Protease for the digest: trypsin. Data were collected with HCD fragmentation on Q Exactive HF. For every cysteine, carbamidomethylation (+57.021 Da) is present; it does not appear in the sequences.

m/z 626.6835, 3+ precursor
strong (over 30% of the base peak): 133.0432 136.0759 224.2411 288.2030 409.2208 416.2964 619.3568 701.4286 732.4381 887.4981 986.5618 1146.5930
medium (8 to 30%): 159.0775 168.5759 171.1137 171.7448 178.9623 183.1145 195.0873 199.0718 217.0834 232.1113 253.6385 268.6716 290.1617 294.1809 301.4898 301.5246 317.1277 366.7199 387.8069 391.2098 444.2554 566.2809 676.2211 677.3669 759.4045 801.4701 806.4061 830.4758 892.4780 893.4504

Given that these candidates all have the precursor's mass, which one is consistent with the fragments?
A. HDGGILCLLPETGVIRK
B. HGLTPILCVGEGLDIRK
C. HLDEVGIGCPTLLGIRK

B; HGLTPILCVGEGLDIRK.

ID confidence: 99%
Peak labels: {"416.2964": "y3", "701.4286": "y6", "830.4758": "y7", "887.4981": "y8", "444.2554": "y8++", "986.5618": "y9", "1146.5930": "y10", "195.0873": "b2", "409.2208": "b4", "253.6385": "b5++", "619.3568": "b6", "732.4381": "b7", "366.7199": "b7++", "892.4780": "b8", "290.1617": "b3-H2O", "391.2098": "b4-H2O", "171.1137": "internal-GL", "317.1277": "internal-CVG", "133.0432": "Imm-C(cam)"}